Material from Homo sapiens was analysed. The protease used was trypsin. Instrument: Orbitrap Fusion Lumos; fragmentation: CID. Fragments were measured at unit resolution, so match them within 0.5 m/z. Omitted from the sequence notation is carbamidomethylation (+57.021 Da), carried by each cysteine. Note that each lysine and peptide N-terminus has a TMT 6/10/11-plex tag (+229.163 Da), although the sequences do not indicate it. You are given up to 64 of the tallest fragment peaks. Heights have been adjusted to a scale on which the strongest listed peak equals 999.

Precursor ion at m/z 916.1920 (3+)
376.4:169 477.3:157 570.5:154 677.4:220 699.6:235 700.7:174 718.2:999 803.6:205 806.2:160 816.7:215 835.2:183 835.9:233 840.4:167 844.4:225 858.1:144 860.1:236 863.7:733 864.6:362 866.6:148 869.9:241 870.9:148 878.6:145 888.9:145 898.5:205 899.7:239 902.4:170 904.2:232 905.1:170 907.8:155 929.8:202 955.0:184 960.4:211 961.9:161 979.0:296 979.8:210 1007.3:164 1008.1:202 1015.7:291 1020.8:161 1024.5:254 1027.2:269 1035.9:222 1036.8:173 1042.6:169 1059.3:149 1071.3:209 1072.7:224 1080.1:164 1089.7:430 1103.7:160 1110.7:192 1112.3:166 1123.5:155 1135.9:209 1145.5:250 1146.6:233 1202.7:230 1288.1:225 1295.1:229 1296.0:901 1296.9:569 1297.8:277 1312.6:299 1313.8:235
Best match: NLIEQLEQDKGMVIAETK [near certain, 99%]
Modifications: only the fixed ones
Chemical formula: C112[13C]12H211N26[15N]3O37S
Precursor mass error: -0.5 ppm
Share of listed intensity explained: 35%
Protein: Golgin subfamily A member 4 (GOLGA4, Q13439)
Protein's organism: Homo sapiens
Measured neutral mass: 2745.554 Da
Residues the ladder does not order: E7-D9, K10-G11
Identified fragments: y1 = 376.4, y2 = 477.3, b3 = 570.5, y4 = 677.4, b4 = 699.6, y9++ = 718.2, b11++ = 863.7, y12++ = 904.2, b12++ = 929.8, y13++ = 960.4, b13++ = 979.0, y14++ = 1024.5, b14++ = 1035.9, b15++ = 1071.3, b16++ = 1135.9, y16++ = 1145.5, y17++ = 1202.7, b9 = 1312.6, b9 M+1 = 1313.8